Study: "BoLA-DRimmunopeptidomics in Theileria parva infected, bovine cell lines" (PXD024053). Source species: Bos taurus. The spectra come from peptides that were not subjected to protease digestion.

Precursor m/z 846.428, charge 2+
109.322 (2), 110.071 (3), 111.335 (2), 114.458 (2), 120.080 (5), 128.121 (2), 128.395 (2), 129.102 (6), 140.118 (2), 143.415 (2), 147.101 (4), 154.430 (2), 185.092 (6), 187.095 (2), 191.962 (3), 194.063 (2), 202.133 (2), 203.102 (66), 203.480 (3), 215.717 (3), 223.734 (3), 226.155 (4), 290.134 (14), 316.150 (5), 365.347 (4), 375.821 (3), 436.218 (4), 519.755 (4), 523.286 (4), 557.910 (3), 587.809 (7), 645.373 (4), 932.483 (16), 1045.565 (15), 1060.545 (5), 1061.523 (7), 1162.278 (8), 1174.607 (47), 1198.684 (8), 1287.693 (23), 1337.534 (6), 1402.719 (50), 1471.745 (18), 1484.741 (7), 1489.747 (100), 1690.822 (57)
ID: LDRIFASELELDSPS [very high]
Mods: none | Formula: C74H118N18O27 | Theoretical neutral mass: 1690.8414 Da | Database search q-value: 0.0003 | From protein: Ubiquitin like modifier activating enzyme 7 (UBA7, F6Q4D3)
Explained peaks:
1489.75,b13
203.10,y2
1402.72,b12
1174.61,b10
1287.69,b11
1471.75,b13-18
932.48,b8
1045.57,b9
290.13,y3
587.81,b10^2+
185.09,y2-18
120.08,immonium F
316.15,internal LDS
645.37,b5
523.29,b9^2+